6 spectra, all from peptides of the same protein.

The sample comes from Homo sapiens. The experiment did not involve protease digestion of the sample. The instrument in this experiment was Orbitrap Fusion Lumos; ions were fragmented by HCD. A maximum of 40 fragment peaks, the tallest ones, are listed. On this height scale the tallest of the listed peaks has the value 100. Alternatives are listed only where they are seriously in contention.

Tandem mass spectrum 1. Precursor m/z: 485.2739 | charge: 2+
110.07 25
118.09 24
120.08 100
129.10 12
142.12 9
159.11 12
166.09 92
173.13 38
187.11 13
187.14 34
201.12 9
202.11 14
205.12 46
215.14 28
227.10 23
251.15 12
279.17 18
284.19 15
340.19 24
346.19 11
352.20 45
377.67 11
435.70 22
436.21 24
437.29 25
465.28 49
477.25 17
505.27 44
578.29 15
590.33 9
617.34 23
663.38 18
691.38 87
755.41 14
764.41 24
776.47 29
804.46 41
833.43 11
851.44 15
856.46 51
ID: ITLHPELF, almost certain
Assignments: immonium F = 120.08; y1 = 166.09; b6 = 691.38; y7 = 856.46; b4 = 465.28; internal TLH = 352.20; y4 = 505.27; b7 = 804.46; a2 = 187.14; a7 = 776.47; b2 = 215.14; immonium H = 110.07; a4 = 437.29; internal PEL = 340.19; internal PE = 227.10; y2 = 279.17; a6 = 663.38; internal LHPE = 477.25; y6 = 755.41; internal LH = 251.15; b6++ = 346.19

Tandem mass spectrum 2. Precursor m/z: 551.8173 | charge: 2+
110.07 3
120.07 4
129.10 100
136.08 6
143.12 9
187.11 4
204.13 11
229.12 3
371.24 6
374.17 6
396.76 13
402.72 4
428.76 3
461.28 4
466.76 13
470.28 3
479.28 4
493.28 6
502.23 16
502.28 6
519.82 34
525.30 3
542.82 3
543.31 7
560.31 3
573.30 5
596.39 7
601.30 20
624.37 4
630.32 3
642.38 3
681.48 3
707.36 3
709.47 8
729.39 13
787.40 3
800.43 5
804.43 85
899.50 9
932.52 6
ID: GLKPFEQVKG, almost certain
Assignments: y7 = 804.43; internal PFEQV = 601.30; internal PFEQ = 502.23; y8++ = 466.76; internal PFEQVK = 729.39; y2 = 204.13; a2 = 143.12; b8 = 899.50; y8 = 932.52; internal PFE = 374.17; b7 = 800.43; y7++ = 402.72; y2-NH3 = 187.11; y7-NH3 = 787.40; y5 = 560.31; prec-H2O++ = 542.82

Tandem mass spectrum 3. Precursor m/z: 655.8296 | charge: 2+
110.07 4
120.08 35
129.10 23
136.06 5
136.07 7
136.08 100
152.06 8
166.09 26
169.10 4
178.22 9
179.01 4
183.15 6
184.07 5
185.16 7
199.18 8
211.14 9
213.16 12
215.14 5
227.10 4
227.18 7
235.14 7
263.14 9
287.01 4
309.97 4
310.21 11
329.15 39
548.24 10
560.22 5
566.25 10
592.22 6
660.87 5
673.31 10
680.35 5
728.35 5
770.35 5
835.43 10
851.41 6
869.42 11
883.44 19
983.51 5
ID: LLDSDEPLVYF, almost certain
Assignments: immonium Y = 136.08; y2 = 329.15; immonium F = 120.08; y1 = 166.09; b8 = 883.44; internal LV = 213.16; internal PLV = 310.21; b6 = 673.31; internal VY = 263.14; internal PL = 211.14; a2 = 199.18; internal VY-CO = 235.14; b2 = 227.18; internal LV-CO = 185.16; internal PL-CO = 183.15; b7 = 770.35; internal EP = 227.10

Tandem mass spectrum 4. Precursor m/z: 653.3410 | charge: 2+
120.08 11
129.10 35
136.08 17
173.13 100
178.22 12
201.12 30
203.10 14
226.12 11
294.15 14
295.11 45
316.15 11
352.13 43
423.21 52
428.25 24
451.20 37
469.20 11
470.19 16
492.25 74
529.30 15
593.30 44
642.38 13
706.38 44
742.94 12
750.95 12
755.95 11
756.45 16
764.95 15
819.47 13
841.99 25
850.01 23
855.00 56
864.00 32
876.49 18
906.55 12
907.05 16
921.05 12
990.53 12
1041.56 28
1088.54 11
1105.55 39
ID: SIDNGLLTPTM(ox)K, almost certain
Assignments: a2 = 173.13; y4 = 492.25; y5 = 593.30; y6 = 706.38; y10 = 1105.55; y1-H2O = 129.10; b2 = 201.12; y10-CH4SO = 1041.56; y4-CH4SO = 428.25; y8 = 876.49; b5-NH3 = 470.19; y5-CH4SO = 529.30; y2 = 294.15; y6-CH4SO = 642.38; y7 = 819.47; y9 = 990.53; b5-H2O = 469.20; b3 = 316.15

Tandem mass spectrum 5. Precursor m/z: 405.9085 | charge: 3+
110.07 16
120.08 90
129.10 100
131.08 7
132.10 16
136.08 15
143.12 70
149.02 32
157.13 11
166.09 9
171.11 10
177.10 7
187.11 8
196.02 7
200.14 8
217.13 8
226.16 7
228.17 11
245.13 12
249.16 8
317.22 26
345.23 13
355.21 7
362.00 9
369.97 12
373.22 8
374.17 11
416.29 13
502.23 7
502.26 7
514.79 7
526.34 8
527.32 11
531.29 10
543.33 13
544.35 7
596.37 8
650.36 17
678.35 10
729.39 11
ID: GLKPFEQVKGI, almost certain
Assignments: immonium F = 120.08; a2 = 143.12; y3 = 317.22; y1 = 132.10; b5 = 543.33; y4 = 416.29; y5-NH3 = 527.32; internal PFE = 374.17; internal PFEQVK = 729.39; b2 = 171.11; internal KPF = 373.22; y5 = 544.35; y9-NH3++ = 514.79; internal PFEQ = 502.23; internal KPFE = 502.26

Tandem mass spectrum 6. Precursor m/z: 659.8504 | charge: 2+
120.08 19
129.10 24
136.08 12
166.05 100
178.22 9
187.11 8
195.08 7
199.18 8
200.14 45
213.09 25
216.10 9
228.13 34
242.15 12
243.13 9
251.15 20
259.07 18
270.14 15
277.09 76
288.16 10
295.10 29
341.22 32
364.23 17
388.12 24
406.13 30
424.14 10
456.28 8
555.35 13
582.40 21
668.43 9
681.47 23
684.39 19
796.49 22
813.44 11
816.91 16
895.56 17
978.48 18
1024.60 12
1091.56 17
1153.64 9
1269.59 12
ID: NLIKLVDVEEM(ox), almost certain
Assignments: y1 = 166.05; y2-H2O = 277.09; a2 = 200.14; b2 = 228.13; b3 = 341.22; y3-H2O = 406.13; y2 = 295.10; b6 = 681.47; b7 = 796.49; b5 = 582.40; y8 = 978.48; b8 = 895.56; y9 = 1091.56; b9 = 1024.60; y3 = 424.14; b10 = 1153.64; internal KLVD = 456.28

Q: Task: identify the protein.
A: Long-chain-fatty-acid--CoA ligase 1 (ACSL1, P33121).

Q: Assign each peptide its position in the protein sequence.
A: LLDSDEPLVYF (75-85), NLIKLVDVEEM (487-497), GLKPFEQVKG (646-655), GLKPFEQVKGI (646-656), ITLHPELF (656-663), SIDNGLLTPTMK (664-675).

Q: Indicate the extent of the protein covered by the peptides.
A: They cover 52 of 698 residues (7%).